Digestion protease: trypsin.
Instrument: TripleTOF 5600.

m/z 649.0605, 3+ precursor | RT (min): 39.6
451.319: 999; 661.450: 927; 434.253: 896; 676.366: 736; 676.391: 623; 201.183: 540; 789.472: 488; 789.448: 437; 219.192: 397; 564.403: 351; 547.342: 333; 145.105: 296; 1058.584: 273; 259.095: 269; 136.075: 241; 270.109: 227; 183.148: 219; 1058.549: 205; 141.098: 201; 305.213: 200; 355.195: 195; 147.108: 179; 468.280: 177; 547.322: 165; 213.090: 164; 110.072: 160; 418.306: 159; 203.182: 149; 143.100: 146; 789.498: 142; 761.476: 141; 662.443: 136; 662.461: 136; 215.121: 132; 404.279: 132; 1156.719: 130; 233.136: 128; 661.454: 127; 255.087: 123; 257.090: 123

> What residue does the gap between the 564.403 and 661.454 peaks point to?
The spacing comes out at 97.051. That corresponds to proline (P), residue mass 97.053.

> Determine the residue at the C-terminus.
Lysine (K)

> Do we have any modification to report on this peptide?
Yes, list an iTRAQ 8-plex tag on the N-terminus, deamidation on N6 and an iTRAQ 8-plex tag on K12.

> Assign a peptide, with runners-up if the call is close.
* (itraq8)-EIELPN(deam)GLLPLK(itraq8) (prob. 95%)

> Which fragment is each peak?
451.319 [y1] | 564.403 [y2] | 661.454 [y3] | 1156.719 [y8] | 434.253 [b1] | 547.342 [b2] | 676.391 [b3] | 789.472 [b4] | 1058.584 [b7] | 761.476 [a4] | 270.109 [internal-PN(deam)G] | 305.213 [tag ion]

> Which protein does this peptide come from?
DUF538 family protein (Ahy_A06g027303, A0A445CN73), residues 31 to 42 (other genes whose proteins hold it: 1).

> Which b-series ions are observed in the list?
b1, b2, b3, b4 and b7.

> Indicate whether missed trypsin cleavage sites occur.
Zero missed sites.